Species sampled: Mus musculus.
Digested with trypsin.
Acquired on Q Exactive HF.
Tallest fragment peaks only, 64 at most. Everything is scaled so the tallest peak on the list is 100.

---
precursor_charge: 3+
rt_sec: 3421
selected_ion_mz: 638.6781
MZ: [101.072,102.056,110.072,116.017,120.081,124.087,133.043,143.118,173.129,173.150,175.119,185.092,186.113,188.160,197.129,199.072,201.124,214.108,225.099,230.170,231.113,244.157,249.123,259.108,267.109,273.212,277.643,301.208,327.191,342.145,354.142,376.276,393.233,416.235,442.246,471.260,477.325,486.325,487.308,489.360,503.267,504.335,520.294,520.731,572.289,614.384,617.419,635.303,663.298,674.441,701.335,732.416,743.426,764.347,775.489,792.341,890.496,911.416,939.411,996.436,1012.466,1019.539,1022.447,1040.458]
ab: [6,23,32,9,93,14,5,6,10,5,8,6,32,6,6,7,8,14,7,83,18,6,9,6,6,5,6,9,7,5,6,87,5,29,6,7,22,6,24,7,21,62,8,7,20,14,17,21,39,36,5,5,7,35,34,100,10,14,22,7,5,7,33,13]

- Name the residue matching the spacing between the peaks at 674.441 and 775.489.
  Delta = 101.048; match: threonine (T) (residue mass 101.048).

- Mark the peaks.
  * 101.072 = Imm-Q
* 102.056 = Imm-E
* 120.081 = Imm-F
* 133.043 = Imm-C(cam)
* 173.129 = internal-TV-CO
* 201.124 = internal-TV
* 230.170 = intact tag
* 231.113 = internal-FT-H2O
* 244.157 = y2-NH3(2+)
* 249.123 = internal-FT
* 273.212 = a1
* 301.208 = b1
* 376.276 = y1
* 416.235 = b2
* 486.325 = y2-H2O
* 487.308 = y2-NH3
* 503.267 = b3
* 504.335 = y2
* 617.419 = y3
* 635.303 = a4
* 663.298 = b4
* 674.441 = y4
* 764.347 = a5
* 775.489 = y5
* 792.341 = b5
* 911.416 = a6
* 939.411 = b6
* 1012.466 = a7
* 1022.447 = b7-H2O
* 1040.458 = b7

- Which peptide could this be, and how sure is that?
  #1 [TMT6plex]-ADSC[Carbamidomethyl]EFTVTGLQK[TMT6plex] 99%

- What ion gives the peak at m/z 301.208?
  m/z: 301.208 | Ion: b1 | Description: the first residue (A), charge 1+

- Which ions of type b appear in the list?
  b1, b2, b3, b4, b5, b6 and b7.

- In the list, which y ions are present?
  y1, y2, y3, y4 and y5.

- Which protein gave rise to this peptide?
  Titin (Ttn, A2ASS6), residues 14932 to 14944.